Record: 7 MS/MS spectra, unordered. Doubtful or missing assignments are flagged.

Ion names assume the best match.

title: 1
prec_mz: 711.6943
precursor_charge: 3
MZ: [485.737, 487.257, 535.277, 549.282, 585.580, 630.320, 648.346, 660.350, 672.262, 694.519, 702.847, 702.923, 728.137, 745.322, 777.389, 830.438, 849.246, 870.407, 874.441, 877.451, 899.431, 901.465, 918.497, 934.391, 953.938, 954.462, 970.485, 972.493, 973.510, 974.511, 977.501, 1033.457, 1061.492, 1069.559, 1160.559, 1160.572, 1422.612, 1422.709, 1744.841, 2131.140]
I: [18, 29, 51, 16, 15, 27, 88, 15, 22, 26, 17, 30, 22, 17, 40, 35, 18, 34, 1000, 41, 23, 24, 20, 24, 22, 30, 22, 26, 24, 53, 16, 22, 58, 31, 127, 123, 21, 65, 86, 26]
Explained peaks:
549.282 y_3 +C[Carbamidomethyl]K[hydroxyisobutyryl]R
648.346 y_4 +V
777.389 y_5 +E
874.441 y_6 +P
973.510 y_7 +V
487.257 y_7++
830.438 b_7
901.465 b_8 +A
1061.492 b_9 +C[Carbamidomethyl]
1160.572 b_10 +V
1744.841 b_15
672.262 int(PDEVAC[Carbamidomethyl])
Best match: ILYPDEVAC[Carbamidomethyl]VVPEVC[Carbamidomethyl]K[hydroxyisobutyryl]R [highly likely, 90%]
Molecular formula: C94H153N23O29S2
Monoisotopic mass: 2132.0646 Da
Precursor error: -1.7 ppm
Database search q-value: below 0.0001
Protein's organism: Mus musculus

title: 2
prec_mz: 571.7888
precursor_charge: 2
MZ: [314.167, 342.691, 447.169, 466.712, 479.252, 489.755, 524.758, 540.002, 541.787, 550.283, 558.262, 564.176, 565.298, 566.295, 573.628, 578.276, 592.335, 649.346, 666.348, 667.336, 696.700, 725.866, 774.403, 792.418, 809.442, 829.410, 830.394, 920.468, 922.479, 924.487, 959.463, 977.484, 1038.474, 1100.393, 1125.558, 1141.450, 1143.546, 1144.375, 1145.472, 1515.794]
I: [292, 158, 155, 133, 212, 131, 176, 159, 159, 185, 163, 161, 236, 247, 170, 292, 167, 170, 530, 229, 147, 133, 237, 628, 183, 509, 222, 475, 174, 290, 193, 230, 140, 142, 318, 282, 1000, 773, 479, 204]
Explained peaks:
565.298 y_4
666.348 y_5 +T
829.410 y_6 +Y
314.167 b_3 +AEI
578.276 b_5 +YT
792.418 b_6 +K[hydroxyisobutyryl]
920.468 b_7 +Q
977.484 b_8 +G
924.487 y_7-H2O
774.403 b_6-H2O
550.283 a_5
479.252 int(YTK[hydroxyisobutyryl])
592.335 int(IYTK[hydroxyisobutyryl])
Best match: AEIYTK[hydroxyisobutyryl]QGF [highly likely, 90%]
Molecular formula: C53H79N11O17
Monoisotopic mass: 1141.5655 Da
Precursor error: -2.2 ppm
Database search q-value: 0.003
Protein's organism: Mus musculus
Cleavage: one end was not made by the enzyme

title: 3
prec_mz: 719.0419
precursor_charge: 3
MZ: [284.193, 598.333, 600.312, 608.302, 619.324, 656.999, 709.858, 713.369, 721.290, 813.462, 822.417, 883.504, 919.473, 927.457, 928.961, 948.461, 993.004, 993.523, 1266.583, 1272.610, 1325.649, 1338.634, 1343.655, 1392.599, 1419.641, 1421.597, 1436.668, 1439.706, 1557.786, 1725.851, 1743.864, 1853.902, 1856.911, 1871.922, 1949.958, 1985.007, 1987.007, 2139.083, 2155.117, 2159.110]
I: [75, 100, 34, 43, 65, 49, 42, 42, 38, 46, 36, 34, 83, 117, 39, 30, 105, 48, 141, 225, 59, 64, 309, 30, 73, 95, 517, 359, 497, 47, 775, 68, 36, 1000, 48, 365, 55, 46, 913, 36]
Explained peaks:
822.417 y_8
608.302 y_12++
1272.610 y_13 +G
1343.655 y_14 +A
1557.786 y_15 +K[hydroxyisobutyryl]
1743.864 y_16 +W
1871.922 y_17 +Q
1985.007 y_18 +I
993.004 y_18++
284.193 b_3 +GLI
598.333 b_5 +QW
883.504 b_7 +K[hydroxyisobutyryl]A
948.461 b_18++
1325.649 y_14-H2O
1725.851 y_16-H2O
1853.902 y_17-H2O
927.457 y_17-H2O++
713.369 precursor-NH3+++
2155.117 precursor
600.312 int(QWK[hydroxyisobutyryl]A)
Best match: GLIQWK[hydroxyisobutyryl]AGAHANSETSASLK [about even, 40%]; else other [about even, 60%]

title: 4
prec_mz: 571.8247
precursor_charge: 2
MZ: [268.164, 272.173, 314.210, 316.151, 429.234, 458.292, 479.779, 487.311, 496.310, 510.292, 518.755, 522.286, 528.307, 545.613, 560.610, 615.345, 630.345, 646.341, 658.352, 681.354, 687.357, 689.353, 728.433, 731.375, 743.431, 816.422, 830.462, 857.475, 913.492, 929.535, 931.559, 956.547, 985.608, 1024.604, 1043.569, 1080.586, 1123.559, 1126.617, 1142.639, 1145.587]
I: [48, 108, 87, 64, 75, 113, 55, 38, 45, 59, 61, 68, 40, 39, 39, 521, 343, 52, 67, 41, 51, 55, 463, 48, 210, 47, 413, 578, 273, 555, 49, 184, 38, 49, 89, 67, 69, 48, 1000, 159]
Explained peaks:
272.173 y_2 +PR
615.345 y_4 +EK[hydroxyisobutyryl]
728.433 y_5 +I
857.475 y_6 +E
429.234 y_6++
956.547 y_7 +V
1043.569 y_8 +S
522.286 y_8++
528.307 b_5
268.164 b_3-H2O
510.292 b_5-H2O
1142.639 precursor
316.151 int(SVE)
Best match: VSVEIEK[hydroxyisobutyryl]PR [highly likely, 85%]; else other [less likely, 15%]
Molecular formula: C50H87N13O17
Monoisotopic mass: 1141.6343 Da
Precursor error: +0.5 ppm
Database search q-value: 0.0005
Protein's organism: Mus musculus

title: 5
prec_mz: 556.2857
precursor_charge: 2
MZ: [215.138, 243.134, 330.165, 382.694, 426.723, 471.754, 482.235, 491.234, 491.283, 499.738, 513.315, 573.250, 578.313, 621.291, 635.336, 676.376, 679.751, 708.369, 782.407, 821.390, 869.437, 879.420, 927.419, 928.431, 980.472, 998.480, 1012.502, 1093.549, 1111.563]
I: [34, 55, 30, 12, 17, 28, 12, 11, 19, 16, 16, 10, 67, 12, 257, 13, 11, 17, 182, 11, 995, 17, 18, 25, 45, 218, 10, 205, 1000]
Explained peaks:
491.283 y_4
578.313 y_5 +S
635.336 y_6 +G
782.407 y_7 +F
869.437 y_8 +S
998.480 y_9 +E
499.738 y_9++
243.134 b_2 +IE
330.165 b_3 +S
621.291 b_6 +FGS
382.694 y_7-H2O++
980.472 y_9-H2O
491.234 y_9-NH3++
215.138 a_2
1111.563 precursor
Best match: IESFGSK[Lactyl]SGK [highly likely, 85%]; else other [less likely, 15%]
Molecular formula: C48H78N12O18
Monoisotopic mass: 1110.5557 Da
Precursor error: +1.0 ppm
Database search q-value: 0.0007
Protein's organism: Mus musculus

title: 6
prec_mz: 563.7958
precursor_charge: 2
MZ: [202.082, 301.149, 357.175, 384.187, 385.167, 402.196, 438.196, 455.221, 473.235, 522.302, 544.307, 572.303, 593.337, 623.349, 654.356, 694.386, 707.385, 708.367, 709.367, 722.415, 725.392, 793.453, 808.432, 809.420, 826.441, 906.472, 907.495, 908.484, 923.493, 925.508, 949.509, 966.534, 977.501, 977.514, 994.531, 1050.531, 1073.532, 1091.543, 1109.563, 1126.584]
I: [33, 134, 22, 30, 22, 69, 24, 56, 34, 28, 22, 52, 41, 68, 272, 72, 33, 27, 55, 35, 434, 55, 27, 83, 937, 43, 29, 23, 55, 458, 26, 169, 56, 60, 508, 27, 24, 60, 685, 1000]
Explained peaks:
654.356 y_5
725.392 y_6 +A
826.441 y_7 +T
925.508 y_8 +V
202.082 b_2 +SN
301.149 b_3 +V
402.196 b_4 +T
473.235 b_5 +A
572.303 b_6 +V
709.367 b_7 +H
923.493 b_8 +K[hydroxyisobutyryl]
994.531 b_9 +A
708.367 y_6-NH3
808.432 y_7-H2O
809.420 y_7-NH3
907.495 y_8-H2O
908.484 y_8-NH3
384.187 b_4-H2O
385.167 b_4-NH3
455.221 b_5-H2O
906.472 b_8-NH3
977.501 b_9-NH3
544.307 a_6
966.534 a_9
1126.584 precursor
522.302 int(AVHK[hydroxyisobutyryl])
Best match: SNVTAVHK[hydroxyisobutyryl]AN [highly likely, 90%]
Molecular formula: C47H79N15O17
Monoisotopic mass: 1125.5778 Da
Precursor error: -0.7 ppm
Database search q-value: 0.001
Protein's organism: Mus musculus
Cleavage: one end was not made by the enzyme

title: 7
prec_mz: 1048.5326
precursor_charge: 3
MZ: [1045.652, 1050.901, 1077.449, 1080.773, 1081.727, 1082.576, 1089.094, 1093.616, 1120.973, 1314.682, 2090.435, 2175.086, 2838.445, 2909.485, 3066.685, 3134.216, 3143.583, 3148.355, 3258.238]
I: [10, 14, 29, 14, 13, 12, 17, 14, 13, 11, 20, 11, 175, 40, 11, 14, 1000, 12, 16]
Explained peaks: no assignments
Best match: not identified

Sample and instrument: Derived from Mus musculus. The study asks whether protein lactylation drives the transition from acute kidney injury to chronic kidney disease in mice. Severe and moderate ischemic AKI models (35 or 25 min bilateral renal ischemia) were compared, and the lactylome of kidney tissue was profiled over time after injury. Proteolysis: trypsin. Instrument | timsTOF Pro. Fragments with a clear isotope pattern were recalculated as singly charged ions.